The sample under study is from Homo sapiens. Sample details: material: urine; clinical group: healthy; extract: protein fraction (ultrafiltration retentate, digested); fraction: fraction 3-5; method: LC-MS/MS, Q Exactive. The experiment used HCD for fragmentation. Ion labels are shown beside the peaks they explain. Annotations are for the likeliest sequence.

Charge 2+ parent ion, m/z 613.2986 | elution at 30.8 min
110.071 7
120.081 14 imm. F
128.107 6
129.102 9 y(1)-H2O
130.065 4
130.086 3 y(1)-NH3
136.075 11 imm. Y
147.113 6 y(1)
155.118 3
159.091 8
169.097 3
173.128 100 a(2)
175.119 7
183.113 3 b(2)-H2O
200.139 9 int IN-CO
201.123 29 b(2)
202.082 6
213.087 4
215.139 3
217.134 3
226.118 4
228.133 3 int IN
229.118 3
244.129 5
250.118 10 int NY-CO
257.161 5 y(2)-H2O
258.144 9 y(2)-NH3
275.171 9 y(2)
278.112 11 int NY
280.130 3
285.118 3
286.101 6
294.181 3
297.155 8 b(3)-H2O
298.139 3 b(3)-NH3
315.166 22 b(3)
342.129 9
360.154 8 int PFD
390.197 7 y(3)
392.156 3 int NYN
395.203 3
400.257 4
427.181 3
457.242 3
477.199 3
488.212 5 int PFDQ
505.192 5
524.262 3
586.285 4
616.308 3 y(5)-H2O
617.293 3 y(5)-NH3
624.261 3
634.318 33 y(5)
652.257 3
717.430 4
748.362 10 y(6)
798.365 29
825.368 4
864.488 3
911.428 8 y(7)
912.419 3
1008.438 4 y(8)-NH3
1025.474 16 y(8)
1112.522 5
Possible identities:
* SINYNPFDQK	confident
Calculated monoisotopic mass: 1224.5775 Da
Error: +4.2 ppm
Protein match: Olfactomedin-4 (OLFM4, Q6UX06)
Position in protein: 480-489
Order not shown by the fragments: S1-I2, P6-F7